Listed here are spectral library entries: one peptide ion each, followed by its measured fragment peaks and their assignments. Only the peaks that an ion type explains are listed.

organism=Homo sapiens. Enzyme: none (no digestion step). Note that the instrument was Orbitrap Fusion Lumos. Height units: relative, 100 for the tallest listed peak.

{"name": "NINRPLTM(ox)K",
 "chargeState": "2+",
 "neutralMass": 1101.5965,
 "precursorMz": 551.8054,
 "ms2": {"129.102": [5, "y1-H2O"], "147.113": [2, "y1"], "200.139": [7, "a2"], "228.134": [2, "b2"], "230.150": [1, "y2-CH4SO"], "294.148": [2, "y2"], "395.195": [1, "y3"], "498.276": [2, "b4"], "542.799": [3, "precursor-H2O++"], "605.333": [2, "y5"], "680.419": [1, "a6"], "708.415": [4, "b6"], "791.452": [2, "b7-H2O"], "809.463": [6, "b7"], "811.478": [5, "y7-CH4SO"], "858.453": [1, "y7-NH3"], "875.476": [12, "y7"], "892.500": [2, "b8-CH4SO"], "924.564": [1, "y8-CH4SO"], "956.495": [4, "b8"], "988.556": [3, "y8"], "1102.601": [100, "precursor"]}}
Estimated probability: 99%

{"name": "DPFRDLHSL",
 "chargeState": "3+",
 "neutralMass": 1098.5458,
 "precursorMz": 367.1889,
 "ms2": {"110.071": [100, "immonium H"], "120.081": [14, "immonium F"], "132.102": [27, "y1"], "185.092": [35, "a2"], "219.134": [39, "y2"], "356.191": [11, "y3"], "419.203": [17, "internal FRD"], "516.256": [37, "b4"], "532.286": [34, "internal FRDL"], "629.340": [45, "internal PFRDL"], "722.394": [18, "y6-H2O"], "766.396": [56, "internal PFRDLH"], "869.460": [69, "y7-H2O"], "887.478": [72, "y7"], "966.513": [32, "y8-H2O"], "984.524": [58, "y8"]}}
Estimated probability: 99%

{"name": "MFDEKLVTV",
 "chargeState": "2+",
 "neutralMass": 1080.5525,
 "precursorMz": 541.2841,
 "ms2": {"104.053": [27, "immonium M"], "118.086": [16, "y1"], "120.081": [35, "immonium F"], "219.134": [38, "y2"], "251.121": [100, "a2"], "279.115": [17, "b2"], "486.255": [21, "internal DEKL"], "505.170": [31, "b4-H2O"], "523.182": [17, "b4"], "688.423": [14, "y6"], "764.365": [15, "b6"], "803.450": [68, "y7"], "845.424": [19, "b7-H2O"], "863.433": [71, "b7"], "950.518": [30, "y8"]}}
Estimated probability: 99%

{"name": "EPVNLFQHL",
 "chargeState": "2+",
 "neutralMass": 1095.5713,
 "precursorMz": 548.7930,
 "ms2": {"110.071": [12, "immonium H"], "199.107": [11, "a2"], "209.091": [42, "b2-H2O"], "214.118": [17, "internal VN"], "269.160": [56, "y2"], "379.208": [11, "y3-H2O"], "380.191": [15, "y3-NH3"], "397.218": [22, "y3"], "413.192": [15, "internal FQH"], "422.202": [42, "b4-H2O"], "535.286": [21, "b5-H2O"], "544.287": [82, "y4"], "657.368": [52, "y5"], "754.387": [33, "y6-NH3"], "771.412": [100, "y6"], "853.455": [13, "y7-NH3"], "870.484": [35, "y7"], "967.535": [26, "y8"]}}
Estimated probability: 99%